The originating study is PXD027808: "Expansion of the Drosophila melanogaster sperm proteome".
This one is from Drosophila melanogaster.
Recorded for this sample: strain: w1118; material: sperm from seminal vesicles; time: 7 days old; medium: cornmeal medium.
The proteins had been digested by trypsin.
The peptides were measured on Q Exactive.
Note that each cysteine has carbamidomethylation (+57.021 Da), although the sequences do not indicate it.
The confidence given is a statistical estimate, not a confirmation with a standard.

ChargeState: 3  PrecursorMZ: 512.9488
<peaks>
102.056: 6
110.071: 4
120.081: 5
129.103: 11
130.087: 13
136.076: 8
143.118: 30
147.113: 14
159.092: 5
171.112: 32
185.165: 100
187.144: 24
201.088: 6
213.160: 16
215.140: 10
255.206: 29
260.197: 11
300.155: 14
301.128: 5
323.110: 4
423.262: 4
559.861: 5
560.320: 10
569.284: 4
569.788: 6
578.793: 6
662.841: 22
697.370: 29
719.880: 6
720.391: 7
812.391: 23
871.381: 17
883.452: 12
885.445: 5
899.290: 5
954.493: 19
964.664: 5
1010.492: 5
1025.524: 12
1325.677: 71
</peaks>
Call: VIGLEAAWHHYLK (prob. 99%)
Formula: C74H109N19O17 | Calculated monoisotopic mass: 1535.8249 Da | Matched intensity: 62% | Bond coverage: 9 of 12 | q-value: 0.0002 | Order not shown by the fragments: V1-I2, G3-E5
Assigned peaks:
147.113	y1
260.197	y2
423.262	y3
560.320	y4
697.370	y5
883.452	y6
954.493	y7
1025.524	y8
662.841	y11++
213.160	b2
129.103	y1-H2O
130.087	y1-NH3
569.284	y9-NH3++
185.165	a2
143.118	int IG-CO
171.112	int IG
201.088	int EA
300.155	int GLE
301.128	int HY
102.056	E immonium
110.071	H immonium
136.076	Y immonium
159.092	W immonium